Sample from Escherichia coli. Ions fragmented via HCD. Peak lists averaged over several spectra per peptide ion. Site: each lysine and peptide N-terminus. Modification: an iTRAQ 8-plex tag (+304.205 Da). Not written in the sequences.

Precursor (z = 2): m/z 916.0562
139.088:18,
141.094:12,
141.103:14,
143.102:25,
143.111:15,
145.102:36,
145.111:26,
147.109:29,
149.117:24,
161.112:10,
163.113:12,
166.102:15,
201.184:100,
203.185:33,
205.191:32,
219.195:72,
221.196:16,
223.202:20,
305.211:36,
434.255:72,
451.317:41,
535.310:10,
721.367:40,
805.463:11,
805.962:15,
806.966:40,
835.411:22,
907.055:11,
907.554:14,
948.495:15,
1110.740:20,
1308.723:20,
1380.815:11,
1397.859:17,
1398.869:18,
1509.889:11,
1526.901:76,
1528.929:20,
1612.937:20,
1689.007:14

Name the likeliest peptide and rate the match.
1. ETADNLKK (confidence 0.99)

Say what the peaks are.
y1+ 451.317 | y4+ 1110.740 | y7+ 1397.859 | b1+ 434.255 | b4+ 721.367 | b5+ 835.411 | b6+ 948.495 | parent-H2O++ 907.055 | cleaved tag 305.211 | parent-H2O++ iso1 907.554 | y7+ iso1 1398.869